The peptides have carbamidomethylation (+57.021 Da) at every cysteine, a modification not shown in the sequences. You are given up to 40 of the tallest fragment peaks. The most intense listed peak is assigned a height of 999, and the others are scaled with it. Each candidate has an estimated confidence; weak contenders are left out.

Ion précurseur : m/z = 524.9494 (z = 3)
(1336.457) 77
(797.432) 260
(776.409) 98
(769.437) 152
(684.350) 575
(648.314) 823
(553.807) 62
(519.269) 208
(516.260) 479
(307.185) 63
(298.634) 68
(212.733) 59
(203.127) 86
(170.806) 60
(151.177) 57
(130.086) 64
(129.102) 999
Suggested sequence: RVMEPALKEMNVR
Match confidence: good
Could also be: none
Mods: none | Elemental formula: C66H117N21O19S2 | Intensity explained: 62% | Bond coverage: 5 of 12 | Precursor neutral mass: 1571.826 Da
Fragment matches:
648.314,y5
684.350,b6
516.260,b4
797.432,b7
519.269,y4
769.437,a7
776.409,y6

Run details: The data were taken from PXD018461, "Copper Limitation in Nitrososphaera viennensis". Material from Nitrososphaera viennensis EN76 was analysed. The sample: strain: EN76; material: cells; treatment: copper limitation (TETA chelator); time: 13 days; extract: TRIzol protein extract. Proteins were subjected to digestion with trypsin. The mass spectrometer was Q Exactive Plus. Fragment m/z values are singly charged equivalents where a charge could be assigned, and as recorded otherwise.